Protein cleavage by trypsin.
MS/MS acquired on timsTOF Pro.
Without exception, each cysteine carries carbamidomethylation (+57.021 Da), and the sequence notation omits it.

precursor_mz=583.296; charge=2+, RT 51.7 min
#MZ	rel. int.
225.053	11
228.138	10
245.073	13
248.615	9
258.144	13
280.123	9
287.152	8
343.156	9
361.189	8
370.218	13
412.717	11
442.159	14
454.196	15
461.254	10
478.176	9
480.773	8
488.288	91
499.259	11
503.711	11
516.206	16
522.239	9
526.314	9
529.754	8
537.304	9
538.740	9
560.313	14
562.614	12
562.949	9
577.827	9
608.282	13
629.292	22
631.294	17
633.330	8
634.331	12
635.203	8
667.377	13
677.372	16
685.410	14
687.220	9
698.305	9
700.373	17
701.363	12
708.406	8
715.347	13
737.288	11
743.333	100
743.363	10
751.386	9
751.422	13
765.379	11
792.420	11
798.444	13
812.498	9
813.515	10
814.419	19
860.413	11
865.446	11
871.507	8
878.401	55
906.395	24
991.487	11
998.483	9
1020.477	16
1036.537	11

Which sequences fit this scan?
- [+42.0106]-SDDRINYLK	almost certain

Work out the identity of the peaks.
537.304 y4 | 461.254 y7^2+ +DRI | 1036.537 y8 +D | 245.073 b2 +[+42.0106]-SD | 516.206 b4 +DR | 629.292 b5 +I | 743.333 b6 +N | 906.395 b7 +Y | 878.401 a7 | 499.259 int DRIN